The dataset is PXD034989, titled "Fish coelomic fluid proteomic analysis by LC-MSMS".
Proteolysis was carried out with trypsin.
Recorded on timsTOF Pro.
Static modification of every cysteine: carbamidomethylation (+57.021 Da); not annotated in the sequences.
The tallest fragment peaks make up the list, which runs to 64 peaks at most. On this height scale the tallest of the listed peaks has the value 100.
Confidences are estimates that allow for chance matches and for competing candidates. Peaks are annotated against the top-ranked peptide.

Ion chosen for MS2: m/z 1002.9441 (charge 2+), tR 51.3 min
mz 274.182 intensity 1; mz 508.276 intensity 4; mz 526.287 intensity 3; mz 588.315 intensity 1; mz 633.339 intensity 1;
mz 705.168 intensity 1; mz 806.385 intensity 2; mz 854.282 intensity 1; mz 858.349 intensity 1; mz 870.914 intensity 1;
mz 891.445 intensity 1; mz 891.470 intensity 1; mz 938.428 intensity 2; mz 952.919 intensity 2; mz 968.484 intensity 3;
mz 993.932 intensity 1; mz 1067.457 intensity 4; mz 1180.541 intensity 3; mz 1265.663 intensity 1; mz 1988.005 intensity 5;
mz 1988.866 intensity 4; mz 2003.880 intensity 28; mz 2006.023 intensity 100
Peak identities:
y8	806.385
y10 +CT	1067.457
y11 +I	1180.541
b8	938.428
prec-H2O++	993.932
Putative IDs:
1) QYMDSSLICTCQGASGVK (possible, 60%)
Precursor neutral mass: 2003.874 Da